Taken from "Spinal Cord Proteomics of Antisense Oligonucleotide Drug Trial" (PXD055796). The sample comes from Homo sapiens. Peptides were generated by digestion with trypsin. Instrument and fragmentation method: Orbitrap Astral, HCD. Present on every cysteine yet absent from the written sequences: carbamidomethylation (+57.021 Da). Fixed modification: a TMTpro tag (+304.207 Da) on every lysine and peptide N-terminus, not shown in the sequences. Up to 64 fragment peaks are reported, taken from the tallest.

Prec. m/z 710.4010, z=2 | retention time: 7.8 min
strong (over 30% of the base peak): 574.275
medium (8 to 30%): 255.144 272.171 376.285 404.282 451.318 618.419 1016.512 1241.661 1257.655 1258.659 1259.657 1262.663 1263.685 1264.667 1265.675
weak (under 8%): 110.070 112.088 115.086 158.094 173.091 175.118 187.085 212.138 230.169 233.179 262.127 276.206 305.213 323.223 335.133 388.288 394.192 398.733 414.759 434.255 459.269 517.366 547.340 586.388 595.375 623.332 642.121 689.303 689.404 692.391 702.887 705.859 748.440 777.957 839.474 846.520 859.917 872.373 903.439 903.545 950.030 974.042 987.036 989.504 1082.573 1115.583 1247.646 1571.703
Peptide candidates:
1. VLTLDGMNPR, near certain, 99%
PTMs: only the fixed ones; Formula: C55[13C]7H107N15[15N]2O18S; Calculated mass: 1418.7876 Da; Mass error: -0.1 ppm; Matched intensity: 45%; Backbone bonds with an ion: 8 of 9; From protein: Alanine aminotransferase 1 (GPT, P24298); Organism: Homo sapiens; Observed mass: 1418.787 Da
Matched peaks:
imm. R-NH3	112.088
y1-NH3	158.094
y1	175.118
y2-NH3	255.144
y2	272.171
tag ion	305.213
a1	376.285
b1	404.282
b2	517.366
y5	574.275
b3	618.419
y6	689.303
b5	846.520
y8	903.439
b6	903.545
y9	1016.512